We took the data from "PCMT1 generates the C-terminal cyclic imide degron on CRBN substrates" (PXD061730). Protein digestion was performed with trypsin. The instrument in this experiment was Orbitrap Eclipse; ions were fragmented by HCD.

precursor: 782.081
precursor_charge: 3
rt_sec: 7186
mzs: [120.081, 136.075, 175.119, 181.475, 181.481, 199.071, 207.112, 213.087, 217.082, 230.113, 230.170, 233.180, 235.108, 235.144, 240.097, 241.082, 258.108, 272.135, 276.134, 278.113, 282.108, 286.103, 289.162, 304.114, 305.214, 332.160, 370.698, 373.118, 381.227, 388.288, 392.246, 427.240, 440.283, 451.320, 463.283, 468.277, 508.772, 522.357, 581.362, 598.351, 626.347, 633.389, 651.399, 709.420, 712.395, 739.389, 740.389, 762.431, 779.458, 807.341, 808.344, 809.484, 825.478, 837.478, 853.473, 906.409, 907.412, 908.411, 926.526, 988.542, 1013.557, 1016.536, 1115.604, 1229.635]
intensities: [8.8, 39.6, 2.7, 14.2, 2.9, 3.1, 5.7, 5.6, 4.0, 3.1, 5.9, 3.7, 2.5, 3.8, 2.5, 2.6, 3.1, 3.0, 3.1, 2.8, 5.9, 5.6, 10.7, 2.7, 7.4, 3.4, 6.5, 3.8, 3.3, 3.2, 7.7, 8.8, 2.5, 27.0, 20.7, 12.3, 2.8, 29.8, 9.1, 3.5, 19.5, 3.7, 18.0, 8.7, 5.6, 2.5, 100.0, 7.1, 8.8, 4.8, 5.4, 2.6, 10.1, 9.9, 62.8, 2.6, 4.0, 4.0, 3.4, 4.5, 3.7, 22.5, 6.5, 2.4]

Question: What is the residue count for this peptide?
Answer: The peptide is 15 residues long.

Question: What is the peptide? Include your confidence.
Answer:
  [+304.2071]-SAYNIYVSESFQEAK[+304.2071] (prob. 99%)

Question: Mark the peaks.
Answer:
* 120.081 = immonium F
* 136.075 = immonium Y
* 199.071 = SE-H2O internal
* 207.112 = AY-CO internal
* 217.082 = SE internal
* 230.113 = QE-CO internal
* 235.108 = AY internal
* 240.097 = QE-H2O internal
* 258.108 = QE internal
* 276.134 = FQ internal
* 278.113 = YN internal
* 286.103 = SES-H2O internal
* 304.114 = SES internal
* 305.214 = tag ion
* 381.227 = y4-H2O++
* 392.246 = b1
* 451.320 = y1
* 463.283 = b2
* 522.357 = y2
* 598.351 = a3
* 626.347 = b3
* 633.389 = y3-H2O
* 651.399 = y3
* 712.395 = a4
* 740.389 = b4
* 762.431 = y4-NH3
* 779.458 = y4
* 825.478 = a5
* 853.473 = b5
* 926.526 = y5
* 988.542 = a6
* 1013.557 = y6
* 1016.536 = b6
* 1115.604 = b7
* 1229.635 = y8
Apparently also in the isolation window: [+304.2071]-YLQQPDC[+57.0215]LLVGTNMDNR, 3+, precursor 781.06. Ions: y1 175.119, y2 289.162, b2 581.362, b3 709.420, y7 807.341, b4 837.478, y8 906.409